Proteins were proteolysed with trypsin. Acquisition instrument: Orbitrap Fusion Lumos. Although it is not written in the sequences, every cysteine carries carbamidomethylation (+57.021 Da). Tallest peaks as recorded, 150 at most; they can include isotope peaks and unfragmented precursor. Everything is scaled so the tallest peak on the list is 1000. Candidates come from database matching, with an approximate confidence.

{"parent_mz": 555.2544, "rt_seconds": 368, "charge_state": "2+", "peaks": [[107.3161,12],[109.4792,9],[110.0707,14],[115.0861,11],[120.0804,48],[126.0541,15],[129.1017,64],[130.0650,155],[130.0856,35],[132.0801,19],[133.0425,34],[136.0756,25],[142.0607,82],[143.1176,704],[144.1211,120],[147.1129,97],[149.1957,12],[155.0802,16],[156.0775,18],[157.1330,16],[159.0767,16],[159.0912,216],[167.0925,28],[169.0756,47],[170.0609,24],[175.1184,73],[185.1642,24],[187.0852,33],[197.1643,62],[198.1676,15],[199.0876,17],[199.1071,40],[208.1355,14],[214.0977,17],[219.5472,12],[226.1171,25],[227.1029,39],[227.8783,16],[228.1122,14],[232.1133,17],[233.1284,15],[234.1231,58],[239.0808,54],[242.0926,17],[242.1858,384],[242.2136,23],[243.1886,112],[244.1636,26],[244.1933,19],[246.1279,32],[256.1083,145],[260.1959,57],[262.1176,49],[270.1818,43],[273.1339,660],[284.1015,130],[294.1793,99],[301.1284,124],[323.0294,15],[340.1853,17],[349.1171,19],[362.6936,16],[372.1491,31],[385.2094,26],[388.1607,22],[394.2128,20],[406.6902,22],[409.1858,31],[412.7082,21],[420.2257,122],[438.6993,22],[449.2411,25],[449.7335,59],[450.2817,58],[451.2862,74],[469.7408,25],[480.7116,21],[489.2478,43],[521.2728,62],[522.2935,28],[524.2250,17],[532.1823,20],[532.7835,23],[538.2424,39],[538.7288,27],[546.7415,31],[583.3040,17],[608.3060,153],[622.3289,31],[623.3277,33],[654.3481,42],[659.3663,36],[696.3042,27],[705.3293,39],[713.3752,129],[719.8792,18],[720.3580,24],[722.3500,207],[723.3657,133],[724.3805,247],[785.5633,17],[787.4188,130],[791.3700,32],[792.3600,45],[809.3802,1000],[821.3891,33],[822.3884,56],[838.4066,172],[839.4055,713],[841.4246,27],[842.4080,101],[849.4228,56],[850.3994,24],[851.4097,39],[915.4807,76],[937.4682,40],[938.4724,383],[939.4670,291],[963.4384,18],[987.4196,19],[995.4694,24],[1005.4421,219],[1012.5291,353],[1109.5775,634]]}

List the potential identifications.
NWSNSTCLK
Assignment confidence: 99%

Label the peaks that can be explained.
129.1017: y1-H2O | 130.0856: y1-NH3 | 133.0425: Imm-C(cam) | 147.1129: y1 | 159.0912: Imm-W | 242.1858: y2-H2O | 243.1886: y2-H2O iso1 | 244.1933: y2-H2O iso2 | 260.1959: y2 | 273.1339: a2 | 284.1015: b2-NH3 | 301.1284: b2 | 349.1171: internal STC | 388.1607: b3 | 420.2257: y3 | 521.2728: y4 | 546.7415: prec-NH3^2 | 608.3060: y5 | 705.3293: y6-NH3 | 722.3500: y6 | 791.3700: y7-H2O | 792.3600: y7-NH3 | 809.3802: y7 | 995.4694: y8

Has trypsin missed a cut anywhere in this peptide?
Zero missed sites.

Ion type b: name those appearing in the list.
b2 and b3.

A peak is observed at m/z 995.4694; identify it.
m/z 995.4694 is identified as y8, representing the last 8 residues (WSNSTCLK), charge 1+.